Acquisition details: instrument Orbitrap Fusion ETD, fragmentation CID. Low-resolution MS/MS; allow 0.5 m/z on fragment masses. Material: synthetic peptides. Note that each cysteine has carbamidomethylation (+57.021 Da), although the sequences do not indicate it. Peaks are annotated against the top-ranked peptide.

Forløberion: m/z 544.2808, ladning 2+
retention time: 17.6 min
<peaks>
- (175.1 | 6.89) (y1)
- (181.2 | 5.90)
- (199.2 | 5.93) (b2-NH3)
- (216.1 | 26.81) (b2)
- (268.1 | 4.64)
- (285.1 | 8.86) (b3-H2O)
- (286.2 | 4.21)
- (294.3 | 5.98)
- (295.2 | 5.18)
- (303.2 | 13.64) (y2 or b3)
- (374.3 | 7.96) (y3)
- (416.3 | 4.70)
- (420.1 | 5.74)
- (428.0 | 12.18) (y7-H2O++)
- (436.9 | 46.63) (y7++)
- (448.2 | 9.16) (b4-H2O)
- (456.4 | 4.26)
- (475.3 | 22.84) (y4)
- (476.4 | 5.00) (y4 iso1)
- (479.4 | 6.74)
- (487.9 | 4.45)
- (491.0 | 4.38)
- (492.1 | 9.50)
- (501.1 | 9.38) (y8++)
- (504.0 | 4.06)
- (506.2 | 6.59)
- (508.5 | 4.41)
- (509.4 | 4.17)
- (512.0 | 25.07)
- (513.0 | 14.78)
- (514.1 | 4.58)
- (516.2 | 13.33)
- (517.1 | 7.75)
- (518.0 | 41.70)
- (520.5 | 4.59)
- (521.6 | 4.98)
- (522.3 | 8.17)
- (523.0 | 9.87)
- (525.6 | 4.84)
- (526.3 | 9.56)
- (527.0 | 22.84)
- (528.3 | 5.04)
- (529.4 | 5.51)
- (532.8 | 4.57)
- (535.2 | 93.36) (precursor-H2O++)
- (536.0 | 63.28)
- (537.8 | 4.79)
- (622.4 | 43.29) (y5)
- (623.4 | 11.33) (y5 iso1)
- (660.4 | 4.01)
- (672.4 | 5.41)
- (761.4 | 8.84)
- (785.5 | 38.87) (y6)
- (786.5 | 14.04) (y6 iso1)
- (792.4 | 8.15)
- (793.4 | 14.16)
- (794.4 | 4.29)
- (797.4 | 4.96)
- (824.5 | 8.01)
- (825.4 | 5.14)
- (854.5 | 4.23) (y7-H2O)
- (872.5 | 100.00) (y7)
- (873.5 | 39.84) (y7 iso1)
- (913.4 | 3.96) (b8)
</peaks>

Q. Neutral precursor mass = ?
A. 1086.547 Da, obtained as 2 × (m/z − 1.00728).

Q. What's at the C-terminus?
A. Arginine [R].

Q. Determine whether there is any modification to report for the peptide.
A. No, nothing to report.

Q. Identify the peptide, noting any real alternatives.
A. SQSYFTAKR
Confidence: 99%

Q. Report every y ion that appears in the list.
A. y1, y3, y4, y5, y6, y7 and y8.

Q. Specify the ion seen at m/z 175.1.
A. Ion y1 is the peak at m/z 175.1: the last residue (R), charge 1+.

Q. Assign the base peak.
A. The m/z 872.5 peak is y7, meaning the last 7 residues (SYFTAKR), charge 1+.